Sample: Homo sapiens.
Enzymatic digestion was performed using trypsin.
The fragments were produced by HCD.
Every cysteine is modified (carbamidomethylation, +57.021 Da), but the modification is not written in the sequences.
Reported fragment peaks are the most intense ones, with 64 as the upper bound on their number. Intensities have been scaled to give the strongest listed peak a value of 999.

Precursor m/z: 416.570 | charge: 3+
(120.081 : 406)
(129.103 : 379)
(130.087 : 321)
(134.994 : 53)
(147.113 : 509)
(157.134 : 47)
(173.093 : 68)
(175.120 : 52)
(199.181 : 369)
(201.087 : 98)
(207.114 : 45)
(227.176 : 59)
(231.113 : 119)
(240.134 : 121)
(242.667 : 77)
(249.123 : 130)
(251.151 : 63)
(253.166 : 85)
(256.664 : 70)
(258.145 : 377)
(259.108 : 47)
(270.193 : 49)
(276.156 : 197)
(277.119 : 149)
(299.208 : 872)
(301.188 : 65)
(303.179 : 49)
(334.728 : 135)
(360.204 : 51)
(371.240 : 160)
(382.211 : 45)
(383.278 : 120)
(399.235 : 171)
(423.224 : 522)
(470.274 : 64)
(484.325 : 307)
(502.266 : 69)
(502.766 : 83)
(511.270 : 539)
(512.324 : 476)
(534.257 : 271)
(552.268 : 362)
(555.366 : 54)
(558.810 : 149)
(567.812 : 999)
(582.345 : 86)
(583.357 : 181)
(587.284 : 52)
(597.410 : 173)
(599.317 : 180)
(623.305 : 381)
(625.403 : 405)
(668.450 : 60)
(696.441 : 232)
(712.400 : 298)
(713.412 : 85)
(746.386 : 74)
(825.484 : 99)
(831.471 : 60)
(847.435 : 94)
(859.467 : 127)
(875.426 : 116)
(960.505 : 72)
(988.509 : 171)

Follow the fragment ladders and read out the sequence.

With m/z 416.570 and charge 3+, the precursor has a neutral mass of 1246.688 Da.

y-ion ladder, read starting at the C-terminus, from H2O plus a proton (19.018):
y1 147.113: +128.095 = K
y2 276.156: +129.043 = E
y3 423.224: +147.068 = F
y4 552.268: +129.044 = E
y5 623.305: +71.037 = A
Delta mass, final y ion to intact peptide (MH+): 624.39 = residues left unassigned

In the b series, reading runs from the N-terminus and begins at a proton (1.007):
b2 227.176: +226.169 = a mass that would fit L/I + L/I
b3 383.278: +156.102 = R
b4 512.324: +129.046 = E
b5 625.403: +113.079 = L/I
b6 696.441: +71.038 = A
b7 825.484: +129.043 = E
From the last b ion to the whole peptide (MH+ - H2O): 404.20 = residues left unassigned

These singly charged ions give only part of the sequence: <226.169>RELAEFEK. Each L may be isoleucine.

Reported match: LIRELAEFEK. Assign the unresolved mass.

226.169 = LI (calculated 226.168)
The peptide's calculated mass is 1246.692 Da.

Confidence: high, 90%
Annotated peaks: y1+ at 147.113; y2+ at 276.156; y3+ at 423.224; y4+ at 552.268; y5+ at 623.305; y8++ at 511.270; y9++ at 567.812; b2+ at 227.176; b3+ at 383.278; b4+ at 512.324; b4++ at 256.664; b5+ at 625.403; b6+ at 696.441; b7+ at 825.484; y1-H2O+ at 129.103; y1-NH3+ at 130.087; y2-H2O+ at 258.145; y4-H2O+ at 534.257; y8-H2O++ at 502.266; y9-H2O++ at 558.810; a2+ at 199.181; a4+ at 484.325; a5+ at 597.410; a6+ at 668.450; internal-AE-CO at 173.093; internal-AE at 201.087; internal-EF-CO at 249.123; internal-EF-H2O at 259.108; internal-IR at 270.193; internal-EF at 277.119; internal-IRE at 399.235; internal-RELA at 470.274; imm F at 120.081; y8-H2O++ M+1 at 502.766